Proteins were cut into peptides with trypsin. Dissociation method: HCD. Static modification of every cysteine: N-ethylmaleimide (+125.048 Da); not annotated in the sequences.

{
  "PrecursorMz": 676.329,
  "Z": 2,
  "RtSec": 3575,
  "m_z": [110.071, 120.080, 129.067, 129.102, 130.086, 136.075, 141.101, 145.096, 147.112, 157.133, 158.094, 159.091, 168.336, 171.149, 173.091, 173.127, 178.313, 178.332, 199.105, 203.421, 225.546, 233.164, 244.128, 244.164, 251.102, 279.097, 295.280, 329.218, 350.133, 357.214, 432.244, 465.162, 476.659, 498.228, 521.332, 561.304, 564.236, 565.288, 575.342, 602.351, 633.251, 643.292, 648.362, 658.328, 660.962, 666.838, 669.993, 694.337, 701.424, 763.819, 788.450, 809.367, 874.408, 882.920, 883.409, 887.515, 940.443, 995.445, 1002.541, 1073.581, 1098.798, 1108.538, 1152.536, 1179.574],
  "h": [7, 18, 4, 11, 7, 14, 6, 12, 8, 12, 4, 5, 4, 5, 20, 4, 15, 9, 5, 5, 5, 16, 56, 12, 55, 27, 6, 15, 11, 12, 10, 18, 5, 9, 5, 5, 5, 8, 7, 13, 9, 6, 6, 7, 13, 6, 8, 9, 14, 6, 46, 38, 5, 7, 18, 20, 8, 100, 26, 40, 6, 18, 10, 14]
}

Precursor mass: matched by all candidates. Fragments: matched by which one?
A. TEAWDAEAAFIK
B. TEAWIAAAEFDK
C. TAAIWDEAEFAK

Pick C, TAAIWDEAEFAK. For the b and y ions, the match counts are 1 for A, 1 for B and 12 for C.

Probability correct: 99%
Identified fragments:
m/z 120.080: Imm-F
m/z 129.102: y1-18
m/z 130.086: y1-17
m/z 145.096: a2
m/z 147.112: y1
m/z 159.091: Imm-W
m/z 173.091: b2
m/z 244.128: b3
m/z 329.218: a4
m/z 357.214: b4
m/z 498.228: y8(2+)
m/z 565.288: y5
m/z 658.328: b6
m/z 694.337: y6
m/z 809.367: y7
m/z 995.445: y8
m/z 1108.538: y9
m/z 1179.574: y10